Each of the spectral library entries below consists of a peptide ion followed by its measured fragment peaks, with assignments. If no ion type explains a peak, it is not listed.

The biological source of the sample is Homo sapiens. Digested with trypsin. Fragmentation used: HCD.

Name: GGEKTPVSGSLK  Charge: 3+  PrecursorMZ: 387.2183
491.287 -- 100.0 = y5
473.236 -- 44.6 = b5
129.103 -- 24.4 = y1-H2O
404.254 -- 17.5 = y4
147.114 -- 17.2 = y1
372.191 -- 17.2 = b4
570.293 -- 15.8 = b6
285.650 -- 15.2 = b6²⁺
232.095 -- 14.9 = int(SGS)
276.645 -- 12.2 = b6-H2O²⁺
260.199 -- 11.0 = y2
455.226 -- 8.6 = b5-H2O
347.232 -- 8.1 = y3
130.088 -- 8.0 = y1-NH3
590.355 -- 7.6 = y6
115.051 -- 6.3 = b2
687.406 -- 5.8 = y7
344.207 -- 5.3 = y7²⁺
214.084 -- 5.2 = int(SGS-H2O)
552.282 -- 5.1 = b6-H2O
Conf.: almost certain

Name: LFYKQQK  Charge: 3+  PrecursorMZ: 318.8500
120.082 -- 100.0 = imm(F)
129.104 -- 52.7 = y1-H2O
136.077 -- 50.0 = imm(Y)
531.330 -- 43.7 = y4
421.235 -- 40.5 = y6²⁺
347.700 -- 33.9 = y5²⁺
694.395 -- 28.9 = y5
386.206 -- 19.6 = y3-NH3
147.114 -- 17.1 = y1
385.222 -- 15.8 = y3-H2O
233.167 -- 14.2 = a2
403.234 -- 12.3 = y3
130.087 -- 10.4 = y1-NH3
258.147 -- 8.8 = y2-NH3
257.163 -- 8.2 = y2-H2O
275.174 -- 4.3 = y2
567.295 -- 4.2 = int(FYKQ)
292.168 -- 4.1 = int(YK)
Conf.: highly likely

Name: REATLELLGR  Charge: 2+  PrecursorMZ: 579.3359
570.823 -- 100.0 = p-NH3²⁺
294.182 -- 83.6 = y5²⁺
175.119 -- 66.4 = y1
700.359 -- 62.4 = b6
286.177 -- 56.6 = int(ATL)
1001.566 -- 41.1 = y9
813.448 -- 35.0 = b7
458.307 -- 34.9 = y4
872.526 -- 32.7 = y8
158.093 -- 29.1 = y1-NH3
983.553 -- 22.6 = b9
570.332 -- 22.4 = p-H2O²⁺
173.092 -- 21.0 = int(AT)
926.533 -- 20.5 = b8
157.109 -- 11.5 = y1-H2O
215.114 -- 11.4 = y2-NH3
Conf.: almost certain